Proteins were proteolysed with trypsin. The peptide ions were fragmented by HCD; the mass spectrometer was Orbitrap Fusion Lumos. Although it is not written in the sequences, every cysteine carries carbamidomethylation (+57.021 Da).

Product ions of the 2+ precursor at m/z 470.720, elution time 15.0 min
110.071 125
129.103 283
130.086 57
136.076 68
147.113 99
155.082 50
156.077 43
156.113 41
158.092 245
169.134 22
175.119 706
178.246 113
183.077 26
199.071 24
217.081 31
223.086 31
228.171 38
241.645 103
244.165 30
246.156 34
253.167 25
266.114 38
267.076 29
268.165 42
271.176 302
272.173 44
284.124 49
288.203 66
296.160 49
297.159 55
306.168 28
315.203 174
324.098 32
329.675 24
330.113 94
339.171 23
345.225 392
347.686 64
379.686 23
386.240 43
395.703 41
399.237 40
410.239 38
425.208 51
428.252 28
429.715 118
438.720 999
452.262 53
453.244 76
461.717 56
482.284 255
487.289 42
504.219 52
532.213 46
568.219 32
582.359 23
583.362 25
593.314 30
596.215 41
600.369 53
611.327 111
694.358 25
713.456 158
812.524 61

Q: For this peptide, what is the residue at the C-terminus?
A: Arginine (R).

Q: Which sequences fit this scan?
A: (-17.03)-QAM(+15.99)EHGLR (confidence 0.99)

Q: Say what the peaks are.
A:
H immonium: 110.07
a2+: 155.08
y1-NH3+: 158.09
y1+: 175.12
b2+: 183.08
y4++: 241.65
b3-CH4SO+: 266.11
y2-NH3+: 271.18
y2+: 288.20
y5-H2O++: 297.16
y5++: 306.17
b3+: 330.11
y3+: 345.23
y6-CH4SO++: 347.69
y6++: 379.69
parent-CH4SO++: 438.72
parent-H2O++: 461.72
y4+: 482.28
b5-CH4SO+: 532.21
a5+: 568.22
y5-H2O+: 593.31
b5+: 596.22
y5+: 611.33
Likely also present: KVIITAPAK (2+), giving y1+ 147.11, b2+ 228.17, y3+ 315.20, y4+ 386.24, y5+ 487.29, y6+ 600.37, y7+ 713.46, y8+ 812.52